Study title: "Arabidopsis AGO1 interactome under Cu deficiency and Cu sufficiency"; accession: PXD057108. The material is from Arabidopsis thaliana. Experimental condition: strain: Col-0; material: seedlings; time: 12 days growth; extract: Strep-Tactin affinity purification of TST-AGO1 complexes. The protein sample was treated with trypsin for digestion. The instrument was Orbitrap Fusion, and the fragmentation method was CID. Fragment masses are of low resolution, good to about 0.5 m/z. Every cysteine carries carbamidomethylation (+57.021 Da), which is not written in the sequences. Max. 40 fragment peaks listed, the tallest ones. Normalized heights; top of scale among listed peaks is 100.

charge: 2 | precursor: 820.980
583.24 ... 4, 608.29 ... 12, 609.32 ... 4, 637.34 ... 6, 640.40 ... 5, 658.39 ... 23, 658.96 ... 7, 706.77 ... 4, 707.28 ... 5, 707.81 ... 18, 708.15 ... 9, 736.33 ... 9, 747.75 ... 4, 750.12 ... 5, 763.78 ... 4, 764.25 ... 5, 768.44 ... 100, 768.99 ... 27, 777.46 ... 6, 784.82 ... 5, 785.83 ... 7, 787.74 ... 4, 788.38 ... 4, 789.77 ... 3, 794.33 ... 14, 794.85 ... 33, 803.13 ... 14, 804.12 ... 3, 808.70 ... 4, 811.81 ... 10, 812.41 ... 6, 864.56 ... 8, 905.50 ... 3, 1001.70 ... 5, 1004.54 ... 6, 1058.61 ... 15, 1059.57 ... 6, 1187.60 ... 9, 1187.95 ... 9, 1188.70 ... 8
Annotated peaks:
m/z 637.34: y5
m/z 736.33: y6
m/z 864.56: y7
m/z 1001.70: y8
m/z 1058.61: y9
m/z 1187.60: y10
m/z 658.39: y11²⁺
m/z 707.81: y12²⁺
m/z 583.24: b5
m/z 640.40: b6
m/z 777.46: b7
m/z 905.50: b8
m/z 1004.54: b9
m/z 811.81: precursor-H2O²⁺
m/z 1059.57: y9+i
Peptide: ILVKEGHQVTLFTR (prob. 0.99)
Chemical formula: C75H125N21O20 | Calculated monoisotopic mass: 1639.9410 Da | Share of listed intensity explained: 31%